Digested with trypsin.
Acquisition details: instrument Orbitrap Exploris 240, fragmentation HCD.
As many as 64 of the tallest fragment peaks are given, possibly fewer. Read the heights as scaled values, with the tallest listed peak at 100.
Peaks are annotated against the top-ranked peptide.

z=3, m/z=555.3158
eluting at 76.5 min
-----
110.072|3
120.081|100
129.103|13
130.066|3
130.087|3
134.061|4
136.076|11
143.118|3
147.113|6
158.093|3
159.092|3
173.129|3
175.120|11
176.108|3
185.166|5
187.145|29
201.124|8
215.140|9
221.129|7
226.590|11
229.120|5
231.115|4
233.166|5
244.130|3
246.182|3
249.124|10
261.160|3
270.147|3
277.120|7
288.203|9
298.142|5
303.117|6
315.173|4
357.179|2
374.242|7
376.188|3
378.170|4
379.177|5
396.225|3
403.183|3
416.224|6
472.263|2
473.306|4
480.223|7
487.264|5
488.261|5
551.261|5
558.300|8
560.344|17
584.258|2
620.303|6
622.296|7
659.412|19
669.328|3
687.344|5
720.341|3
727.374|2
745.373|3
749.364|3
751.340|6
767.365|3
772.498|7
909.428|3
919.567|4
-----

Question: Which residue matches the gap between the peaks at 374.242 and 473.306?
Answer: Taking the difference yields 99.064, in agreement with valine (V), residue mass 99.068.

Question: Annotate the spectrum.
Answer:
  120.081 immonium F
  129.103 y1-H2O
  130.087 y1-NH3
  147.113 y1
  173.129 internal-LS-CO
  187.145 a2
  201.124 internal-LS
  215.140 b2
  229.120 internal-LD
  233.166 internal-FL-CO
  244.130 internal-SVG
  246.182 y2
  261.160 internal-FL
  357.179 internal-LDQ
  374.242 y4
  403.183 internal-SSLD
  473.306 y5
  560.344 y6
  659.412 y7
  727.374 b7-H2O
  745.373 b7
  772.498 y8
  919.567 y9

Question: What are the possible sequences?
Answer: {"TLSSLDQFLVSVGAVK": "99%"}
Probable second peptide in the scan: EFVYDLFEAATGM(ox)R (3+), giving y1 175.120, b2 277.120, b3 376.188, y3 379.177, y4 480.223, y5 551.261, y6 622.296, y7 751.340, b6 767.365